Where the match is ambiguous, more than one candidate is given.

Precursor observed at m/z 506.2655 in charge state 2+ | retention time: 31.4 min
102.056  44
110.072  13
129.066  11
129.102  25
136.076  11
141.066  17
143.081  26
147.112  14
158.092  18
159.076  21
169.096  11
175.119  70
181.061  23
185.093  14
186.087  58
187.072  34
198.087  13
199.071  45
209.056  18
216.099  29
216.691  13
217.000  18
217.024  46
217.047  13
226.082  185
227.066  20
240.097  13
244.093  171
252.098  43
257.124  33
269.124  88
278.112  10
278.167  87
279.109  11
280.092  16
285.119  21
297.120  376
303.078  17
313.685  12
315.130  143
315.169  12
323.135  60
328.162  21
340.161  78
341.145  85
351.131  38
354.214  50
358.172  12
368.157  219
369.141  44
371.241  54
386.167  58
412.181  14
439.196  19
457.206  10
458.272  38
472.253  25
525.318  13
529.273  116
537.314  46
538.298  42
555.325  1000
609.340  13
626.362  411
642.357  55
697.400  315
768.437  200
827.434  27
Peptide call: ENAAAPSPVR
Assignment confidence: 0.99
Other possibilities: nothing close
Calculated monoisotopic mass: 1010.5145 Da; Precursor error: +1.9 ppm; Matched intensity: 78%; Cleavages seen: 7 of 9; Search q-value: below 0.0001; From protein: Paralemmin-1 (PALM, O75781); Organism: Homo sapiens; Neutral mass: 1010.516 Da; Residues whose order the peaks leave open: E1-N2, P8-V9
Peaks accounted for:
555.325	y5
626.362	y6
297.120	b3-H2O
697.400	y7
368.157	b4-H2O
768.437	y8
226.082	b2-H2O
244.093	b2
315.130	b3
278.167	y5++
175.119	y1
386.167	b4
186.087	int(NA)
371.241	y3
354.214	y3-NH3
537.314	y5-H2O
369.141	b4-NH3
102.056	a1
538.298	y5-NH3
458.272	y4
257.124	int(NAA)
216.099	a2
143.081	int(AA)
328.162	int(NAAA)
227.066	b2-NH3
439.196	b5-H2O
158.092	y1-NH3
185.093	int(PS)
609.340	y6-NH3
313.685	y6++
358.172	a4
169.096	int(AP)
457.206	b5

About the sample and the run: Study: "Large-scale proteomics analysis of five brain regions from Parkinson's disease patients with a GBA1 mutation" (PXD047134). The sample material stems from Homo sapiens. Conditions of this sample: material: brain tissue; clinical group: idiopathic Parkinson's disease. Digestion was done with trypsin. The instrument in this experiment was Q Exactive HF; ions were fragmented by HCD.